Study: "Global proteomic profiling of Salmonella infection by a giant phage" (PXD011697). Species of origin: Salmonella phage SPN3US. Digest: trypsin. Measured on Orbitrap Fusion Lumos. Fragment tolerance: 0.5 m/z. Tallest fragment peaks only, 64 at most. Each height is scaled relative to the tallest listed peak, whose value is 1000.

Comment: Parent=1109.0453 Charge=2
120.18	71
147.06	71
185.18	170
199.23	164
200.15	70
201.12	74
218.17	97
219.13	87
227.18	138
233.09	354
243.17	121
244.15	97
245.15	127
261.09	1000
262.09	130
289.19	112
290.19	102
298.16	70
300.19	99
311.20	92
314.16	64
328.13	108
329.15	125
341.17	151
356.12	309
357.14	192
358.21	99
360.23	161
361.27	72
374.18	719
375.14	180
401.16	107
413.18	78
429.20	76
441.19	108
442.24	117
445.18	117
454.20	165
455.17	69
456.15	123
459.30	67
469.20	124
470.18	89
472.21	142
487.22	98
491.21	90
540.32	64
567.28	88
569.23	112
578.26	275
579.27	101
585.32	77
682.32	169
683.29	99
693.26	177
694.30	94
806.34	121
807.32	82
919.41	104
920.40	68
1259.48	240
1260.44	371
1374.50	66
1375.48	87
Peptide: EMLIADGIDPNELLN(+0.98)SMAAAK (confident)
PTMs: deamidation on N15
Chemical formula: C94H157N23O34S2
Bonds covered: 14 of 20
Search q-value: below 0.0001
Matched peaks:
147.06	y1
201.12	y2-NH3
218.17	y2
233.09	a2
243.17	b2-H2O
261.09	b2
289.19	y3
356.12	b3-H2O
360.23	y4
374.18	b3
375.14	b3 13C
459.30	a4
469.20	b4-H2O
487.22	b4
491.21	y5
540.32	b5-H2O
578.26	y6
579.27	y6 13C
693.26	y7
694.30	y7 13C
806.34	y8
919.41	y9
920.40	y9 13C
1259.48	y12
1374.50	y13